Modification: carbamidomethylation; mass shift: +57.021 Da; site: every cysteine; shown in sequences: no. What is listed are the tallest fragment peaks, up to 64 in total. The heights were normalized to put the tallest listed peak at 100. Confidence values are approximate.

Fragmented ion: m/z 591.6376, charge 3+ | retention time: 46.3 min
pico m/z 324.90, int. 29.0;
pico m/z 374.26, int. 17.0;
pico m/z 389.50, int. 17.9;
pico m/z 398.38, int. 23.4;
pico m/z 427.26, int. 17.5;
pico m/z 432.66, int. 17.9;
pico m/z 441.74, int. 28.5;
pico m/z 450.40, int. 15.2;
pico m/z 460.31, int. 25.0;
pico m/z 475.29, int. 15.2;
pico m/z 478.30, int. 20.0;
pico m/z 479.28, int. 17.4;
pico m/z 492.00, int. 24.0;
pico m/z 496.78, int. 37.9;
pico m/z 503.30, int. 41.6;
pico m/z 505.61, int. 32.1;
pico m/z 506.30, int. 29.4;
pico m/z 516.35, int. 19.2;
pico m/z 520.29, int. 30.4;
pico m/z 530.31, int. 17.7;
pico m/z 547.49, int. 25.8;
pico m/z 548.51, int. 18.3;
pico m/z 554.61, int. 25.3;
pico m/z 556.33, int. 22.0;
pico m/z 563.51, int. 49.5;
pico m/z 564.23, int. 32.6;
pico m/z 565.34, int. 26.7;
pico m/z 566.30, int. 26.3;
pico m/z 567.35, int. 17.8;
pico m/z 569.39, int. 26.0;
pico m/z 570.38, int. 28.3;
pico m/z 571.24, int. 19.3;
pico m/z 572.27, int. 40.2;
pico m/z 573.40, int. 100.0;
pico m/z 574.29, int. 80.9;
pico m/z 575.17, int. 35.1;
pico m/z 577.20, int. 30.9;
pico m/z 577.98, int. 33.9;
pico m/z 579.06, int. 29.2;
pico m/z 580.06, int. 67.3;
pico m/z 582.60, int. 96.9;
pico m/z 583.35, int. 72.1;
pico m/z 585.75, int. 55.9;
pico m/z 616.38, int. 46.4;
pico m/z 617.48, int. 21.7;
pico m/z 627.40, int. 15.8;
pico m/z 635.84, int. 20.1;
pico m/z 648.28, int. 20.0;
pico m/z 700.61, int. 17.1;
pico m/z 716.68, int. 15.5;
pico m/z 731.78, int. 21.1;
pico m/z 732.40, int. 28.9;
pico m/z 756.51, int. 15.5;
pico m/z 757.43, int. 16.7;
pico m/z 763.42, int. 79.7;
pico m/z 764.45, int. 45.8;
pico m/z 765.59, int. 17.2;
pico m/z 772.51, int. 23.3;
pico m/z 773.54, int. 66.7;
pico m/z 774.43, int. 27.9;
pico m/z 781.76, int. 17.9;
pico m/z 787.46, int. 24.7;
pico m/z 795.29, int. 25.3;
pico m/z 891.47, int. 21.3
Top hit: PDGHLQFSQFLENLK 0.99
Modifications: none
Monoisotopic mass: 1771.8893 Da
Precursor mass error: +0.9 ppm
Matched intensity: 31%
Bonds covered: 9 of 14
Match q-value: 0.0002
Neutral mass: 1771.891 Da
Specificity: one end was not made by the enzyme
Ion assignments:
* 324.90 = b6²⁺
* 374.26 = y3
* 398.38 = b7²⁺
* 441.74 = b8²⁺
* 503.30 = y4
* 505.61 = b9²⁺
* 520.29 = b5
* 563.51 = y9²⁺
* 585.75 = prec-H2O³⁺
* 616.38 = y5
* 617.48 = y5+i
* 635.84 = b11²⁺
* 648.28 = b6
* 700.61 = b12²⁺
* 757.43 = b13²⁺
* 763.42 = y6
* 764.45 = y6+i
* 795.29 = b7
* 891.47 = y7

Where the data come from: Conditions of this sample: run type: standard; material: synthetic tryptic peptide pool. Run on Orbitrap Fusion ETD, fragmented with CID. Fragment m/z values are accurate only to about 0.5. Origin: chemical peptide synthesis.